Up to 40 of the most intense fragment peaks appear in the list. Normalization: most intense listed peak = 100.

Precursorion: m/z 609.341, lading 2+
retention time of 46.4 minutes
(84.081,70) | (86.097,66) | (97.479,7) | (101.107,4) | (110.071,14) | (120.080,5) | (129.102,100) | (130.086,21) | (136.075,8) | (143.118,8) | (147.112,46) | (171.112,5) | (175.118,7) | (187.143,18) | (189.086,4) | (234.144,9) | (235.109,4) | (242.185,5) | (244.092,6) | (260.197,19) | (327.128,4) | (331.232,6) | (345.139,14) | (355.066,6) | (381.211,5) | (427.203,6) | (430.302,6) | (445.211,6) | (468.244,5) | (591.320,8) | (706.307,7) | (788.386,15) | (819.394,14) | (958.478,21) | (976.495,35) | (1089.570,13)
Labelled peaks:
147.112 → y1 +K
260.197 → y2 +I
331.232 → y3 +A
430.302 → y4 +V
976.495 → y9
1089.570 → y10 +L
242.185 → b2 +KL
788.386 → b7
958.478 → b9 +VA
129.102 → y1-H2O
130.086 → y1-NH3
101.107 → a1
143.118 → VA-CO internal
171.112 → VA internal
189.086 → ST internal
244.092 → NE internal
327.128 → TNE-H2O internal
345.139 → TNE internal
84.081 → imm. K-NH3
86.097 → imm. L/I
Call: KLSTNEDVAIK
Assignment confidence: firm, 99%
PTMs: none; Molecular formula: C52H92N14O19; Explained intensity: 78%; Backbone bonds with an ion: 6 of 10; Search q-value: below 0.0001; Stretches of unproven order: S3-D7

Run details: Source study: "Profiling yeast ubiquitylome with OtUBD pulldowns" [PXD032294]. Origin (species): Saccharomyces cerevisiae. Conditions of this sample: material: whole cell lysate, affinity pulldown eluate; medium: YPD; time: mid-exponential phase. Digestion was done with trypsin. Data acquired on Q Exactive.